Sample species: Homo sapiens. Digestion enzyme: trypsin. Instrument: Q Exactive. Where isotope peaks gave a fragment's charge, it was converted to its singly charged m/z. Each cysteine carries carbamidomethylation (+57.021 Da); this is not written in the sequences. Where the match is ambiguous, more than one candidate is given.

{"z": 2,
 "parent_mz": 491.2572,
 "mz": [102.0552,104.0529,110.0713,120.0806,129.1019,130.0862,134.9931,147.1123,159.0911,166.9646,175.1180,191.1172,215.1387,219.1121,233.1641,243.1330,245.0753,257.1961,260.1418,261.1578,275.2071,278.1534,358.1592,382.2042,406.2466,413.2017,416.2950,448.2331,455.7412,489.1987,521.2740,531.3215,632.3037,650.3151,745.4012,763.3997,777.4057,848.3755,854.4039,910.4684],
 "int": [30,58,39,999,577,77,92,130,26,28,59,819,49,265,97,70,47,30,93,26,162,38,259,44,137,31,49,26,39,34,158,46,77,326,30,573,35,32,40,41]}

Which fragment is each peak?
{"immonium E": 102.0552, "immonium M": 104.0529, "immonium F": 120.0806, "y1-H2O": 129.1019, "y1-NH3": 130.0862, "y1": 147.1123, "a2": 191.1172, "internal-LE-CO": 215.1387, "b2": 219.1121, "internal-FL-CO": 233.1641, "internal-LE": 243.1330, "internal-ED": 245.0753, "y2-H2O": 257.1961, "internal-MK": 260.1418, "internal-FL": 261.1578, "y2": 275.2071, "internal-LED": 358.1592, "y6^2": 382.2042, "y3": 406.2466, "y7^2": 455.7412, "internal-LEDM": 489.1987, "y4": 521.2740, "y5-H2O": 632.3037, "y5": 650.3151, "y6": 763.3997, "y7": 910.4684}

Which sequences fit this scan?
AFLEDMKK
Match confidence: 0.99

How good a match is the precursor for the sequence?
The calculated m/z equals 491.2573; accordingly, the error equals -0.3 ppm.

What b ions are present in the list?
b2.

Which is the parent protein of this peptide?
THUMP domain-containing protein 1 (THUMPD1, Q9NXG2), residues 171 to 178.

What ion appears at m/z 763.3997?
m/z: 763.3997 | Ion: y6 | Description: the last 6 residues (LEDMKK), charge 1+